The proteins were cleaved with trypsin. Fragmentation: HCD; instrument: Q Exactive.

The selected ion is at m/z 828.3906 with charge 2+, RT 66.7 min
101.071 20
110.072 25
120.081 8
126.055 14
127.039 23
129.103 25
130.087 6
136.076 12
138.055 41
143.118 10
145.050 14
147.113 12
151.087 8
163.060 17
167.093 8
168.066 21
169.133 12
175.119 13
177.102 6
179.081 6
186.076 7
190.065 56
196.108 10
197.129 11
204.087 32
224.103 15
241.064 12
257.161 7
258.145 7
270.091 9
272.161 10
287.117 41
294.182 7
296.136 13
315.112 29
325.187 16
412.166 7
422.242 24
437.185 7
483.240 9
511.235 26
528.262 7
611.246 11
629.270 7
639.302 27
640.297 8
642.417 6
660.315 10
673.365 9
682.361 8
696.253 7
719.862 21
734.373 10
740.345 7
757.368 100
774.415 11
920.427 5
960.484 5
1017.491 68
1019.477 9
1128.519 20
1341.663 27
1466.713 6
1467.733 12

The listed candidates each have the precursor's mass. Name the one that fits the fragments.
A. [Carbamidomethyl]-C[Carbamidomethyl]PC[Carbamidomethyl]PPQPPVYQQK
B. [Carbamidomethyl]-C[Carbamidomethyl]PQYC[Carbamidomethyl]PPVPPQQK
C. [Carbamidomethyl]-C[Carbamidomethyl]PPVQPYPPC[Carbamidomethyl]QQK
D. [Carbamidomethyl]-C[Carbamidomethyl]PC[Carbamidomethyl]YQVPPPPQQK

Answer: C
Matched b and y fragment ions: 4 for A, 4 for B, 10 for C and 4 for D.

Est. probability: 90%
Fragment matches: 101.071: Q immonium | 129.103: y1-H2O | 130.087: y1-NH3 | 136.076: Y immonium | 147.113: y1 | 169.133: int(PV-CO) | 190.065: a1 | 197.129: int(PV) | 257.161: y2-H2O | 258.145: y2-NH3 | 287.117: a2 | 294.182: int(PPV) | 315.112: b2 | 325.187: int(PVQ) | 412.166: b3 | 422.242: int(PPVQ) | 483.240: a4 | 511.235: b4 | 660.315: y5 | 682.361: int(PPVQPY) | 719.862: y12^2+ | 740.345: y6-NH3 | 757.368: y6 | 920.427: y7 | 1017.491: y8 | 1128.519: y9-NH3 | 1341.663: y11